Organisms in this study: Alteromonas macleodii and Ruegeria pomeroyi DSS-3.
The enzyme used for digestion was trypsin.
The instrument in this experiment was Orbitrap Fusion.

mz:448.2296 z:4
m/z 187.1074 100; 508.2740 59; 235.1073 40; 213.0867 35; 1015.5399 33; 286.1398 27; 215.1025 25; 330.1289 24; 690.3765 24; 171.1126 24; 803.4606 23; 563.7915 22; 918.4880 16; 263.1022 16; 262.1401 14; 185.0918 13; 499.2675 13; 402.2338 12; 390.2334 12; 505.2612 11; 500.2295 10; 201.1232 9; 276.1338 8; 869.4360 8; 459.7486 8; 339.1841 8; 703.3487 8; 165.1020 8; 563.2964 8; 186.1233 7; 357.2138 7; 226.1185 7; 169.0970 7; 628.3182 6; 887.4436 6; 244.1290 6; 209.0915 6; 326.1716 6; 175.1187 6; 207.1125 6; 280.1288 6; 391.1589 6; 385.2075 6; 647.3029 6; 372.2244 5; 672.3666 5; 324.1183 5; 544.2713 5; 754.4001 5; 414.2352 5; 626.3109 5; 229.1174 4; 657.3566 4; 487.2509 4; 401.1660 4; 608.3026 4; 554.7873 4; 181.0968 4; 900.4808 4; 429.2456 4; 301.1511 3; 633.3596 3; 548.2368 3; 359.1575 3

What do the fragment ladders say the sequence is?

A neutral mass of 1788.889 Da follows from the precursor at m/z 448.2296 with charge 4+.

With water plus a proton (19.018) as the starting point, the y ladder from the C-terminus reads:
y2 262.1401: +243.1223 = a mass that would fit D + K, or R + S
y3 390.2334: +128.0933 = K
y4 505.2612: +115.0278 = D
y5 633.3596: +128.0984 = K
y6 690.3765: +57.0169 = G
y7 803.4606: +113.0841 = L/I
y8 918.4880: +115.0274 = D
y9 1015.5399: +97.0519 = P
Taking the last y ion from MH+ leaves 774.36 = an open gap

b series, read from the N-terminus, beginning at a proton (1.007):
b2 171.1126: +170.1053 = a mass that would fit A + V, or G + L/I
b3 286.1398: +115.0272 = D
b4 385.2075: +99.0677 = V
b5 500.2295: +115.0220 = D
b6 647.3029: +147.0734 = F

From b 647.3029, y 1015.5399 and the neutral mass: 128.06 = Q

These steps get as far as [170.1053 Da]DVDFQPDLGKDK[243.1223 Da], leaving the gaps open. Each L may be isoleucine.

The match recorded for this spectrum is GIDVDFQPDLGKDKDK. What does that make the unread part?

The gap of 170.1053 is GI, calculated 170.106.
The gap of 243.1223 is DK, calculated 243.122.
Calculated mass 1788.889 Da; observed 1788.889 Da.

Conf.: 99%
Fragment assignments: 262.1401 = y2 | 390.2334 = y3 | 505.2612 = y4 | 633.3596 = y5 | 690.3765 = y6 | 803.4606 = y7 | 402.2338 = y7²⁺ | 918.4880 = y8 | 459.7486 = y8²⁺ | 1015.5399 = y9 | 508.2740 = y9²⁺ | 339.1841 = y9³⁺ | 703.3487 = y12²⁺ | 171.1126 = b2 | 286.1398 = b3 | 385.2075 = b4 | 500.2295 = b5 | 647.3029 = b6 | 244.1290 = y2-H2O | 372.2244 = y3-H2O | 187.1074 = y3-NH3²⁺ | 487.2509 = y4-H2O | 672.3666 = y6-H2O | 900.4808 = y8-H2O | 499.2675 = y9-H2O²⁺ | 563.2964 = y10-H2O²⁺ | 563.7915 = y10-NH3²⁺ | 357.2138 = a4 | 185.0918 = internal-PD-CO | 186.1233 = internal-GK | 201.1232 = internal-ID-CO | 213.0867 = internal-PD | 215.1025 = internal-DV | 226.1185 = internal-QP | 229.1174 = internal-ID | 235.1073 = internal-DF-CO | 263.1022 = internal-DF | 276.1338 = internal-FQ | 301.1511 = internal-GKD | 326.1716 = internal-PDL | 330.1289 = internal-DVD | 359.1575 = internal-DKD | 391.1589 = internal-DFQ | 414.2352 = internal-DLGK | 429.2456 = internal-GKDK | 626.3109 = internal-PDLGKD